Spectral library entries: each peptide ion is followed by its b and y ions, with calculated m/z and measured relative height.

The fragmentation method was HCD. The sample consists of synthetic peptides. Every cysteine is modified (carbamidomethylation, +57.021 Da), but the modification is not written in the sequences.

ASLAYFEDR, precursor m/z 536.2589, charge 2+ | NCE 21
159.08 / 18 [b2]
175.12 / 3 [y1]
272.16 / 41 [b3]
290.15 / 7 [y2]
343.20 / 61 [b4]
365.16 / 6 [y5++]
400.68 / 2 [y6++]
419.19 / 16 [y3]
457.22 / 62 [y7++]
500.74 / 10 [y8++]
506.26 / 15 [b5]
566.26 / 65 [y4]
653.33 / 2 [b6]
729.32 / 100 [y5]
782.37 / 1 [b7]
800.36 / 69 [y6]
897.40 / 1 [b8]
913.44 / 15 [y7]
1000.47 / 2 [y8]

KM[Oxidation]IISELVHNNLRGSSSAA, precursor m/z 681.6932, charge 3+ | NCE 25
161.09 / 15 [y2]
276.14 / 15 [b2]
389.22 / 7 [b3]
534.30 / 21 [b9++]
557.27 / 74 [y11++]
591.32 / 15 [b10++]
635.31 / 8 [y7]
648.34 / 8 [b11++]
663.35 / 28 [y13++]
718.38 / 16 [b6]
727.87 / 11 [y14++]
748.39 / 8 [y8]
771.39 / 28 [y15++]
827.93 / 38 [y16++]
831.46 / 13 [b7]
862.44 / 15 [y9]
884.47 / 73 [y17++]
930.53 / 27 [b8]
941.99 / 9 [b17++]
957.99 / 100 [y18++]
976.48 / 48 [y10]
1113.54 / 25 [y11]

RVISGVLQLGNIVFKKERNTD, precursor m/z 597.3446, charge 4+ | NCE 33
134.04 / 9 [y1]
235.09 / 42 [y2]
257.16 / 3 [b5++]
306.70 / 2 [b6++]
363.24 / 4 [b7++]
369.26 / 3 [b3]
505.24 / 6 [y4]
513.31 / 36 [b5]
519.27 / 6 [y8++]
568.81 / 8 [y9++]
592.33 / 3 [y15+++]
612.38 / 100 [b6]
625.35 / 5 [y10++]
625.35 / 5 [y16+++]
634.28 / 6 [y5]
644.36 / 3 [y17+++]
682.37 / 9 [y11++]
710.88 / 77 [y12++]
725.47 / 25 [b7]
762.37 / 9 [y6]
767.42 / 72 [y13++]
831.45 / 25 [y14++]
853.53 / 23 [b8]
887.99 / 8 [y15++]
890.47 / 5 [y7]
966.04 / 4 [y17++]
1037.54 / 12 [y8]
1136.61 / 7 [y9]

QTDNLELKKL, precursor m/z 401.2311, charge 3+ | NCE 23
132.10 / 75 [y1]
251.19 / 16 [y4++]
260.20 / 28 [y2]
315.71 / 83 [y5++]
372.25 / 31 [y6++]
388.29 / 12 [y3]
429.28 / 35 [y7++]
459.18 / 6 [b4]
486.79 / 100 [y8++]
501.38 / 38 [y4]
535.80 / 48 [b9++]
537.31 / 34 [y9++]
630.42 / 61 [y5]
743.50 / 6 [y6]

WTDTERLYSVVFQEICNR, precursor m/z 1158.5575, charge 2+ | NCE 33
175.12 / 22 [y1]
288.13 / 3 [b2]
289.16 / 4 [y2]
449.19 / 9 [y3]
562.28 / 28 [y4]
789.35 / 5 [b6]
842.44 / 22 [y13++]
902.44 / 4 [b7]
906.96 / 3 [y14++]
957.48 / 100 [y15++]
966.45 / 15 [y7]
1014.99 / 5 [y16++]
1065.50 / 26 [b8]
1065.51 / 26 [y8]
1065.52 / 26 [y17++]
1164.58 / 4 [y9]
1251.60 / 22 [b10]
1251.61 / 22 [y10]
1350.67 / 11 [b11]
1414.68 / 11 [y11]
1527.76 / 4 [y12]

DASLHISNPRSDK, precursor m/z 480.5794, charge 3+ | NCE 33
147.11 / 55 [y1]
187.07 / 40 [b2]
274.10 / 30 [b3]
402.20 / 26 [y7++]
458.75 / 28 [y8++]
524.25 / 11 [b5]
527.28 / 100 [y9++]
546.28 / 11 [b10++]
583.82 / 16 [y10++]
602.33 / 34 [y5]
627.33 / 57 [y11++]
637.33 / 11 [b6]
647.31 / 16 [b12++]
716.37 / 16 [y6]
803.40 / 52 [y7]
916.48 / 29 [y8]

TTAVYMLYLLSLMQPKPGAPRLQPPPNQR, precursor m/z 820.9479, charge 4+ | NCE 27
175.12 / 4 [y1]
203.10 / 37 [b2]
274.14 / 68 [b3]
373.21 / 52 [b4]
536.27 / 14 [b5]
551.65 / 5 [y15+++]
638.02 / 7 [y17+++]
667.31 / 14 [b6]
675.71 / 9 [y18+++]
704.72 / 38 [y19+++]
708.38 / 7 [y6]
714.40 / 26 [y13++]
742.42 / 58 [y20+++]
780.11 / 38 [y21+++]
826.97 / 51 [y15++]
834.47 / 100 [y22+++]
872.16 / 63 [y23+++]
891.00 / 12 [y16++]
915.84 / 58 [y24+++]
949.52 / 16 [y8]
956.52 / 23 [y17++]
970.19 / 73 [y25+++]
1003.22 / 15 [y26+++]
1004.54 / 18 [b18++]
1026.90 / 17 [y27+++]
1056.58 / 27 [y19++]
1060.58 / 13 [y28+++]

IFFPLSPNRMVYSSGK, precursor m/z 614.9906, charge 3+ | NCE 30
147.11 / 8 [y1]
204.13 / 5 [y2]
261.16 / 39 [b2]
291.17 / 4 [y3]
378.20 / 5 [y4]
408.23 / 2 [b3]
541.26 / 6 [y5]
569.79 / 6 [y10++]
613.30 / 15 [y11++]
669.85 / 11 [y12++]
718.37 / 100 [y13++]
791.91 / 49 [y14++]
865.44 / 13 [y15++]
1138.57 / 5 [y10]
1225.60 / 4 [y11]

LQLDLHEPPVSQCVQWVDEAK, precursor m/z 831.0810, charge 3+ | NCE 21
147.11 / 15 [y1]
218.15 / 21 [y2]
242.15 / 77 [b2]
347.19 / 12 [y3]
355.23 / 12 [b3]
438.22 / 13 [y7++]
462.22 / 56 [y4]
470.26 / 8 [b4]
473.75 / 12 [b8++]
487.75 / 12 [y8++]
522.28 / 15 [b9++]
561.29 / 32 [y5]
567.77 / 27 [y9++]
571.81 / 44 [b10++]
583.34 / 4 [b5]
615.33 / 20 [b11++]
631.80 / 28 [y10++]
675.31 / 63 [y11++]
679.36 / 32 [b12++]
720.40 / 8 [b6]
747.37 / 90 [y6]
759.37 / 67 [b13++]
773.37 / 8 [y13++]
808.91 / 52 [b14++]
821.90 / 72 [y14++]
849.45 / 52 [b7]
872.94 / 56 [b15++]
875.43 / 100 [y7]
886.42 / 4 [y15++]
946.50 / 8 [b8]
954.95 / 8 [y16++]
965.98 / 25 [b16++]
974.49 / 54 [y8]
1011.49 / 11 [y17++]
1015.51 / 26 [b17++]
1069.00 / 23 [y18++]
1073.03 / 8 [b18++]
1125.55 / 89 [y19++]
1134.52 / 58 [y9]
1137.55 / 12 [b19++]
1142.62 / 50 [b10]
1173.07 / 6 [b20++]
1189.58 / 4 [y20++]
1229.65 / 13 [b11]
1262.58 / 12 [y10]
1349.62 / 27 [y11]
1357.71 / 9 [b12]
1448.68 / 2 [y12]
1517.74 / 3 [b13]
1616.81 / 5 [b14]
1642.79 / 3 [y14]

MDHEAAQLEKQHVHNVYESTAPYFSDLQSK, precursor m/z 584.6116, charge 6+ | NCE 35
147.11 / 36 [y1]
234.14 / 31 [y2]
247.07 / 6 [b2]
362.20 / 21 [y3]
384.13 / 21 [b3]
392.16 / 5 [b7++]
412.71 / 7 [y7++]
475.29 / 49 [y4]
494.24 / 4 [y8++]
513.18 / 17 [b4]
542.77 / 25 [y9++]
552.26 / 10 [b14+++]
578.29 / 5 [y10++]
590.28 / 80 [b15+++]
623.30 / 91 [b16+++]
662.65 / 7 [y17+++]
677.35 / 100 [y6]
677.65 / 31 [b17+++]
720.67 / 40 [b18+++]
749.68 / 7 [b19+++]
759.36 / 15 [b13++]
783.31 / 9 [b7]
824.41 / 51 [y7]
827.89 / 9 [b14++]
934.45 / 20 [b16++]
987.48 / 15 [y8]
1015.98 / 6 [b17++]
1080.50 / 12 [b18++]
1084.53 / 9 [y9]

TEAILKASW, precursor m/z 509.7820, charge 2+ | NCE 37
205.10 / 19 [y1]
231.10 / 100 [b2]
292.13 / 13 [y2]
302.13 / 40 [b3]
359.22 / 1 [y6++]
363.17 / 3 [y3]
415.22 / 5 [b4]
491.26 / 40 [y4]
528.30 / 1 [b5]
604.35 / 32 [y5]
717.43 / 7 [y6]
727.43 / 2 [b7]
788.47 / 12 [y7]
814.47 / 1 [b8]
917.51 / 1 [y8]

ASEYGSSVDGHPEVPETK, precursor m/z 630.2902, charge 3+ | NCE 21
147.11 / 5 [y1]
159.08 / 15 [b2]
248.16 / 7 [y2]
288.12 / 21 [b3]
400.21 / 1 [y7++]
451.18 / 10 [b4]
474.26 / 5 [y4]
497.25 / 5 [y9++]
508.20 / 4 [b5]
554.77 / 11 [y10++]
604.30 / 10 [y11++]
647.82 / 21 [y12++]
691.33 / 22 [y13++]
719.84 / 100 [y14++]
799.42 / 5 [y7]
801.38 / 82 [y15++]
865.90 / 31 [y16++]
909.41 / 5 [y17++]

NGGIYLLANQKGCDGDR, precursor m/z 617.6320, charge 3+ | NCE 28
172.07 / 23 [b2]
175.12 / 5 [y1]
229.09 / 41 [b3]
342.18 / 11 [b4]
347.17 / 9 [y3]
404.17 / 1 [y7++]
462.19 / 1 [y4]
468.20 / 1 [y8++]
505.24 / 2 [b5]
525.23 / 10 [y9++]
560.74 / 26 [y10++]
617.29 / 70 [y11++]
618.32 / 18 [b6]
622.22 / 1 [y5]
673.83 / 40 [y12++]
679.25 / 15 [y6]
731.41 / 1 [b7]
755.36 / 100 [y13++]
802.45 / 1 [b8]
807.34 / 7 [y7]
811.90 / 14 [y14++]
840.41 / 18 [y15++]
868.92 / 14 [y16++]
935.40 / 3 [y8]
1049.44 / 7 [y9]
1120.48 / 6 [y10]
1233.56 / 3 [y11]

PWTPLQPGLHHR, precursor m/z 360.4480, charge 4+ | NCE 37
175.12 / 100 [y1]
225.12 / 32 [y3++]
284.14 / 64 [b2]
310.17 / 24 [y5++]
312.18 / 67 [y2]
358.70 / 26 [y6++]
385.19 / 84 [b3]
449.24 / 53 [y3]
482.24 / 7 [b4]
562.32 / 14 [y4]
619.34 / 70 [y5]
716.40 / 2 [y6]